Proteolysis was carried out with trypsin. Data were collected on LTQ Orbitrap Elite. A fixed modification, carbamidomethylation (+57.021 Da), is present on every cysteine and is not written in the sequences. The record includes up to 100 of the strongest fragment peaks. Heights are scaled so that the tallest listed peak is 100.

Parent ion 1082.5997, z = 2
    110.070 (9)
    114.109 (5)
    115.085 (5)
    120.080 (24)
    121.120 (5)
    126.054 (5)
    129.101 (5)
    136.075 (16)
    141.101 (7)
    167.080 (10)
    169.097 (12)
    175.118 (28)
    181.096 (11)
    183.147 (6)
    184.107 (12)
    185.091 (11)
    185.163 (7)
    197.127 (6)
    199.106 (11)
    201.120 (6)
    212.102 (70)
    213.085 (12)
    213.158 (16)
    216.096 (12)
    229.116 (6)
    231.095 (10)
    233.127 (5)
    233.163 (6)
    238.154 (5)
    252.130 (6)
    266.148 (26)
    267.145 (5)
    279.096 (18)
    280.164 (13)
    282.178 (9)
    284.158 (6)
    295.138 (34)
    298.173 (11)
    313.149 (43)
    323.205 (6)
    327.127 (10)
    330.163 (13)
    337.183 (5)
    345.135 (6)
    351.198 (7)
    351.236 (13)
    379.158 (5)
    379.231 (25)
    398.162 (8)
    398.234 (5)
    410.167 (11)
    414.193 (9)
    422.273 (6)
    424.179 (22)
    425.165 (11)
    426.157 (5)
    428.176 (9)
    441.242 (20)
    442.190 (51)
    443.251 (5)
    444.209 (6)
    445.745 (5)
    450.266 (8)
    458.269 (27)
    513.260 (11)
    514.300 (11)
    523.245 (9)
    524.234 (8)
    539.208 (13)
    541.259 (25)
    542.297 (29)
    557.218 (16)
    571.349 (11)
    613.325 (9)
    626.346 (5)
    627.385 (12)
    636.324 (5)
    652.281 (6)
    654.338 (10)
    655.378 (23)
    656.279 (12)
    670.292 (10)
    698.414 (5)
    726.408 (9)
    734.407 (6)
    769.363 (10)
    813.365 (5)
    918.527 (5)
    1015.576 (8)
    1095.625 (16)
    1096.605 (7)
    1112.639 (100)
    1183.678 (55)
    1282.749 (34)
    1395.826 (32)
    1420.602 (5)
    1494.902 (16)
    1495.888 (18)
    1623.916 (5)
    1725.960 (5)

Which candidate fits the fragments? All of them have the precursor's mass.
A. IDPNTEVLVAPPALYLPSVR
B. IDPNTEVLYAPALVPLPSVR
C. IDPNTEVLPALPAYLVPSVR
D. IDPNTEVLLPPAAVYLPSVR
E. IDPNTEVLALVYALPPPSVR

Candidate A.

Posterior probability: 0.99
Assignments: immonium Y (136.075) | y1 (175.118) | a2 (201.120) | b2 (229.116) | APP internal (266.148) | PAL internal (282.178) | PSV internal (284.158) | PNT-18 internal (295.138) | a3 (298.173) | PNT internal (313.149) | DPN internal (327.127) | TEV internal (330.163) | APPA internal (337.183) | NTE internal (345.135) | PPAL internal (379.231) | DPNT internal (428.176) | y4-17 (441.242) | PNTE internal (442.190) | y4 (458.269) | a5 (513.260) | b5-18 (523.245) | b5-17 (524.234) | b5 (541.259) | y5 (571.349) | b6-18 (652.281) | PNTEVL internal (654.338) | PPALYL internal (655.378) | b6 (670.292) | y13^2 (698.414) | y6 (734.407) | b7 (769.363) | y8 (918.527) | y9 (1015.576) | y10-17 (1095.625) | y10 (1112.639) | y11 (1183.678) | y12 (1282.749) | y13 (1395.826) | y14 (1494.902) | y15 (1623.916)